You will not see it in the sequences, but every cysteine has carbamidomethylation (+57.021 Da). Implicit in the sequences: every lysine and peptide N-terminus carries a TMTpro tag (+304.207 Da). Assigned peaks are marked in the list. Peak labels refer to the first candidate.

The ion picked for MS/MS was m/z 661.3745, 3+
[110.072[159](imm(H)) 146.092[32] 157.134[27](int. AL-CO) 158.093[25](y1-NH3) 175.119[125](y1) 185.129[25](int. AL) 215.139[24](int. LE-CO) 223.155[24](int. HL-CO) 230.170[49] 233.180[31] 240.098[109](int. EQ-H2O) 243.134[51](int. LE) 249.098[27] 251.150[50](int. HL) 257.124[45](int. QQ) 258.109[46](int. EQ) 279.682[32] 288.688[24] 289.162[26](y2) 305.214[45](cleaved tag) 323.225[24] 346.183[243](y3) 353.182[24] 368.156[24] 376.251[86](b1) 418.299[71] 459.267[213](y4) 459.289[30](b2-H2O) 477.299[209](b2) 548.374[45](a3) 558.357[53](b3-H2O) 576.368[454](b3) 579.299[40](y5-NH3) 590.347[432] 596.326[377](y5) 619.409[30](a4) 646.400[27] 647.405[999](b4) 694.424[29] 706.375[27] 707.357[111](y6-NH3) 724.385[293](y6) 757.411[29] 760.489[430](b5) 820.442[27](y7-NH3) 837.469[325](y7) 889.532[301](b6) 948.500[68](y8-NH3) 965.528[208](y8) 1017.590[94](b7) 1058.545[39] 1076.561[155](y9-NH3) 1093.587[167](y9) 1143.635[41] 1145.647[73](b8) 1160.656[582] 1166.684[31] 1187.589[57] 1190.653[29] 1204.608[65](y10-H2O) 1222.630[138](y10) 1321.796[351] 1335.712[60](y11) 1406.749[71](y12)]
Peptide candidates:
1. ATVALEQQLQHLGNR	99%
Precursor mass error: -0.7 ppm
Backbone bonds with an ion: 14 of 14
Taxon: Python bivittatus
Observed mass: 1981.102 Da

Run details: Organism: Python bivittatus. Sample details: material: heart ventricle tissue; mixed: pooled feeding timepoints (TMT multiplex). Enzyme: trypsin. These spectra were measured on Q Exactive HF-X. Fragment peaks have been charge-reduced to 1+ wherever their charge could be determined.